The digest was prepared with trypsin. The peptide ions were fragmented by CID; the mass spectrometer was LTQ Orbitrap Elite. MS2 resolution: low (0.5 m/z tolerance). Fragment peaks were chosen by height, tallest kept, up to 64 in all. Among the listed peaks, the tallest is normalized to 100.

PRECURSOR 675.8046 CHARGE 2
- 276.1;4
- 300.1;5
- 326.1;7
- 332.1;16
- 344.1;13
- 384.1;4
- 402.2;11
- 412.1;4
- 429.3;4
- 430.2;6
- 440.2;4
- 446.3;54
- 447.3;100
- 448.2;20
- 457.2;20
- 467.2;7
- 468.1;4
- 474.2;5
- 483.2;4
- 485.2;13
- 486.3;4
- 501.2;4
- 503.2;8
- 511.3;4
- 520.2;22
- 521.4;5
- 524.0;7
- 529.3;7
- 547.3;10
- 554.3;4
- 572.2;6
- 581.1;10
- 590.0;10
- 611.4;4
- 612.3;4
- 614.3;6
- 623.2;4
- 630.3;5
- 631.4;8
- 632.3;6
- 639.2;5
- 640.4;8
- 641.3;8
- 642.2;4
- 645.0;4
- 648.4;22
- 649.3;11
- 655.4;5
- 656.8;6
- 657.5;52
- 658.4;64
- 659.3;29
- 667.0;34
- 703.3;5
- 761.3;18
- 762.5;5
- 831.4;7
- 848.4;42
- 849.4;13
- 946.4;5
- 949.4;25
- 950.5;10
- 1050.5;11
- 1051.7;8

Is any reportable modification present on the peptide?
None.

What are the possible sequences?
GDQTTSLQDEEK
Match probability: 99%
Other candidates: nothing close

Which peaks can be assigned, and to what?
276.1 -> y2 | 520.2 -> y4 | 648.4 -> y5 | 761.3 -> y6 | 848.4 -> y7 | 949.4 -> y8 | 1050.5 -> y9 | 590.0 -> y10++ | 402.2 -> b4 | 503.2 -> b5 | 703.3 -> b7 | 946.4 -> b9 | 630.3 -> y5-H2O | 384.1 -> b4-H2O | 485.2 -> b5-H2O | 572.2 -> b6-H2O | 667.0 -> prec-H2O++ | 521.4 -> y4 isotope | 649.3 -> y5 isotope | 849.4 -> y7 isotope | 950.5 -> y8 isotope | 1051.7 -> y9 isotope

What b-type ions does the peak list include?
b4, b5, b7 and b9.

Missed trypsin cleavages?
None.

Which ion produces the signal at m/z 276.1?
Identity of m/z 276.1: y2 - the last 2 residues (EK), charge 1+.